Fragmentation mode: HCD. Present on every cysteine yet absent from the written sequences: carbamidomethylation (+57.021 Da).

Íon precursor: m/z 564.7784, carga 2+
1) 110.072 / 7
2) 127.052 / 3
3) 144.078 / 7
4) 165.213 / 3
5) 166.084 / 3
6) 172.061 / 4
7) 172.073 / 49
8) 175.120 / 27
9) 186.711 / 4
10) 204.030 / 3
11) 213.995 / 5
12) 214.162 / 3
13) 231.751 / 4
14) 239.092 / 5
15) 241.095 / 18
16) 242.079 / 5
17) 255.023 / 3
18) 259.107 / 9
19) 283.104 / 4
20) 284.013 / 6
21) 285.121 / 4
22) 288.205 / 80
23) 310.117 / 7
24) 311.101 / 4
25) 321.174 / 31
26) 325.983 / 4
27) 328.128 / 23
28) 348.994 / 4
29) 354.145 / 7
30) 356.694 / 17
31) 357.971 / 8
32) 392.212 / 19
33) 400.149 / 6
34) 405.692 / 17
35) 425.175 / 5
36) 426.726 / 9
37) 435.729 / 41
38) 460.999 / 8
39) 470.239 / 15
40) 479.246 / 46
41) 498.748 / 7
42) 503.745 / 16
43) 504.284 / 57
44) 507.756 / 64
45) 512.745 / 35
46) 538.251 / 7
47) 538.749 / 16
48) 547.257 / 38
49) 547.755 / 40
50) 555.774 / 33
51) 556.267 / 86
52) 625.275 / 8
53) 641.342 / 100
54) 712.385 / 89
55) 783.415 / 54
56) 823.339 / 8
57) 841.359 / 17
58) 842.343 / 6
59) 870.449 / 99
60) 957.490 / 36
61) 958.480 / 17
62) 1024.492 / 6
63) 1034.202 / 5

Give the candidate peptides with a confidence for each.
NGSSAAHSEIR
Confidence: almost certain, 99%

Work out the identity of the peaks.
- immonium H, 110.072
- a2, 144.078
- b2, 172.073
- y1, 175.120
- b3-H2O, 241.095
- b3-NH3, 242.079
- b3, 259.107
- y2, 288.205
- y5(2+), 321.174
- b4-H2O, 328.128
- internal HSE, 354.145
- y6(2+), 356.694
- y7(2+), 392.212
- b5-NH3, 400.149
- y8-H2O(2+), 426.726
- y8(2+), 435.729
- y9-H2O(2+), 470.239
- y9(2+), 479.246
- y10-H2O(2+), 498.748
- y4, 504.284
- y10(2+), 507.756
- parent-H2O(2+), 555.774
- parent-NH3(2+), 556.267
- b7, 625.275
- y5, 641.342
- y6, 712.385
- y7, 783.415
- b9-H2O, 823.339
- b9, 841.359
- y8, 870.449
- y9, 957.490

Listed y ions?
y1, y2, y4, y5, y6, y7, y8, y9 and y10.

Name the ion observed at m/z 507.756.
At m/z 507.756: y10(2+), corresponding to the last 10 residues (GSSAAHSEIR), charge 2+.